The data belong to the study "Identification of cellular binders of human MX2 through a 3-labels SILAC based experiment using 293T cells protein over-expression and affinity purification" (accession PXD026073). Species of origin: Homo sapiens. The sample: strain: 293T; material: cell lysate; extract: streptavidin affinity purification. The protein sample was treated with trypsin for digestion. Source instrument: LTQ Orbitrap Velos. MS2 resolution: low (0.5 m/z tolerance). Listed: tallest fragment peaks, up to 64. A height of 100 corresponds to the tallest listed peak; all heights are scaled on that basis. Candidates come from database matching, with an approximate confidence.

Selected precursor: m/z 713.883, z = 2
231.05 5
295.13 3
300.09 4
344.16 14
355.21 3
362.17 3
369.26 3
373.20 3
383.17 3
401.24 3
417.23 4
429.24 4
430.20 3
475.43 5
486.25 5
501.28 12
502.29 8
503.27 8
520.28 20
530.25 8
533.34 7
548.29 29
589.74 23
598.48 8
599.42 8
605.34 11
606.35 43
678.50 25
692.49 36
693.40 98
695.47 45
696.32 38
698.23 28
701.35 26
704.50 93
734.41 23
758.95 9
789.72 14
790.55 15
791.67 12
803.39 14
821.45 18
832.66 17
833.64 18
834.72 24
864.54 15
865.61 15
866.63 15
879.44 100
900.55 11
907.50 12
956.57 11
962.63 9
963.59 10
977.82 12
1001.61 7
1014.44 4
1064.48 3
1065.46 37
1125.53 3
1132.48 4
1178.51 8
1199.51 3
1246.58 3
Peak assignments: 231.05 is b2-H2O, 295.13 is y2, 344.16 is b3-H2O, 362.17 is b3, 520.28 is a4, 530.25 is b4-H2O, 533.34 is y8++, 548.29 is b4, 589.74 is y9++, 606.35 is y5, 693.40 is y6, 704.50 is precursor-H2O++, 734.41 is b5, 803.39 is b6-H2O, 821.45 is b6, 879.44 is y7, 1001.61 is b8-H2O, 1065.46 is y8, 1132.48 is b9, 1178.51 is y9, 1246.58 is b10
Candidate: FTLWWSPTINR[Label:13C(6)]
Est. probability: 99%
Modified residues: a heavy SILAC label on R11 | Chemical formula: C63[13C]6H97N17O16 | Monoisotopic mass: 1425.7500 Da | Share of listed intensity explained: 52% | Cleavages seen: 7 of 10 | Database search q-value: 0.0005 | Organism: Homo sapiens | Precursor neutral mass: 1425.751 Da | Order not shown by the fragments: F1-T2, P7-I9